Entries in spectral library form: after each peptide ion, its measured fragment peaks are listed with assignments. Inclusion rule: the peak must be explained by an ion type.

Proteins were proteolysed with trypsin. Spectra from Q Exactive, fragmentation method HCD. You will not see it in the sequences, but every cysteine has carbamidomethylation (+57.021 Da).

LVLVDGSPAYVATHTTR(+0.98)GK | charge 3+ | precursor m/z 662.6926
129.1023 9% [y1-H2O]
169.0972 8% [int. PA]
185.1649 100% [a2]
186.1237 7% [y2-H2O]
204.1341 17% [y2]
213.1602 84% [b2]
215.1036 5% [int. VD]
260.0861 7% [int. DGS]
326.2444 18% [b3]
332.1596 14% [int. PAY]
431.2263 10% [int. PAYV]
643.3329 9% [y12-NH3++]
651.8431 19% [y12++]
700.3683 9% [y6]
781.3806 8% [y15++]
801.4111 7% [y7]
872.4484 14% [y8]
971.5238 11% [y9]
1302.6869 9% [y12]
Probability: 0.90

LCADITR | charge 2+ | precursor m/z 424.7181
133.0430 9% [Imm-C(cam)]
158.0920 2% [y1-NH3]
175.1191 18% [y1]
204.0798 6% [int. CA-CO]
232.0742 2% [int. CA]
246.1276 9% [a2]
259.1396 7% [y2-NH3]
274.1228 12% [b2]
276.1665 7% [y2]
312.1557 4% [int. DIT-H2O]
330.1672 2% [int. DIT]
347.1031 7% [int. CAD]
359.1710 4% [y6-H2O++]
368.1764 4% [y6++]
372.2250 2% [y3-NH3]
389.2502 35% [y3]
504.2793 23% [y4]
558.2916 2% [y5-NH3]
575.3151 100% [y5]
717.3347 4% [y6-H2O]
718.3169 5% [y6-NH3]
735.3479 77% [y6]
Probability: 0.99

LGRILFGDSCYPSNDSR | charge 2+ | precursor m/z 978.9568
120.0809 20% [Imm-F]
136.0768 2% [Imm-Y]
175.1194 5% [y1]
199.1806 50% [int. IL-CO]
205.0976 5% [int. FG]
227.1753 48% [int. IL]
248.0699 4% [int. SC]
262.1506 32% [y2]
320.1252 13% [int. FGD]
374.2443 4% [int. ILF]
377.1776 4% [y3]
407.1558 5% [int. FGDS]
433.2076 5% [int. LFGD]
491.2193 2% [y4]
578.2543 6% [y5]
658.2767 3% [y6-NH3]
675.3061 100% [y6]
693.7798 3% [y12-H2O++]
694.2751 5% [y12-NH3++]
702.7754 10% [y12++]
759.3160 4% [y13++]
807.3469 2% [y14-NH3++]
838.3693 31% [y7]
998.3976 22% [y8]
1085.4316 33% [y9]
1200.4503 14% [y10]
1239.4561 4% [y11-H2O]
1240.4509 4% [y11-NH3]
1257.4825 44% [y11]
1386.5464 3% [y12-H2O]
1404.5482 44% [y12]
1630.7025 7% [y14]
Probability: 0.90

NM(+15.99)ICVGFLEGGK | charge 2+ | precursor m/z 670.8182
120.0817 9% [Imm-F]
129.1029 7% [y1-H2O]
130.0869 5% [y1-NH3]
133.0434 5% [Imm-C(cam)]
147.1135 8% [y1]
198.0884 11% [b2-CH4SO]
233.1316 6% [int. M(+15.99)I-CO]
245.0597 14% [b2-NH3]
261.1273 5% [int. M(+15.99)I]
261.1553 27% [y3]
262.0854 100% [b2]
311.1725 8% [b3-CH4SO]
372.1903 10% [y4-H2O]
375.1688 17% [b3]
390.1983 21% [y4]
464.1977 4% [int. CVGF]
503.2831 18% [y5]
535.2046 4% [b4]
650.3522 8% [y6]
662.3119 7% [precursor-NH3++]
707.3723 60% [y7]
806.4407 31% [y8]
949.4535 8% [y9-NH3]
966.4693 64% [y9]
1079.5575 44% [y10]
Probability: 0.99

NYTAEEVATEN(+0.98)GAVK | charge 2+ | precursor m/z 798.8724
136.0757 40% [Imm-Y]
147.1120 15% [y1]
155.0813 7% [int. TA-H2O]
173.0918 14% [int. TA]
246.1808 10% [y2]
250.1187 100% [a2]
259.0903 7% [int. EE]
261.0878 10% [b2-NH3]
278.1130 60% [b2]
302.1344 9% [int. TAE]
361.1501 39% [b3-H2O]
362.1363 10% [b3-NH3]
374.2395 52% [y4]
379.1614 25% [b3]
431.1746 8% [int. TAEE]
432.1871 15% [b4-H2O]
489.2670 48% [y5]
579.2429 7% [b5]
600.2917 11% [y6-H2O]
618.3054 20% [y6]
719.3607 43% [y7]
789.3486 8% [b7-H2O]
790.3940 73% [y8]
889.4700 39% [y9]
1018.5079 38% [y10]
1147.5442 40% [y11]
1218.5813 47% [y12]
1301.6321 7% [y13-H2O]
1319.6255 51% [y13]
Probability: 0.99

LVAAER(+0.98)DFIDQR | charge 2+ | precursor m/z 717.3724
102.0554 4% [Imm-E]
115.0868 15% [int. AA-CO]
120.0813 4% [Imm-F]
143.0815 20% [int. AA]
143.1180 3% [int. VA-CO]
171.1125 3% [int. VA]
173.0922 3% [int. AE-CO]
175.1196 10% [y1]
185.1649 93% [a2]
201.0874 8% [int. AE]
213.1597 71% [b2]
242.1499 5% [int. VAA]
269.1243 4% [int. ER(+0.98)-H2O]
272.1232 12% [int. AAE]
284.1967 35% [b3]
286.1508 5% [y2-NH3]
287.1348 2% [int. ER(+0.98)]
303.1774 100% [y2]
327.2401 5% [a4]
355.2347 8% [b4]
371.1917 3% [int. VAAE]
401.1768 3% [y3-NH3]
418.2042 25% [y3]
484.2743 3% [b5]
531.2893 17% [y4]
678.3581 43% [y5]
776.3568 4% [y6-NH3]
793.3844 67% [y6]
933.4424 23% [y7-NH3]
950.4697 13% [y7]
1062.4847 25% [y8-NH3]
1079.5077 13% [y8]
1133.5238 21% [y9-NH3]
1150.5524 11% [y9]
1204.5590 44% [y10-NH3]
1221.5837 19% [y10]
Probability: 0.90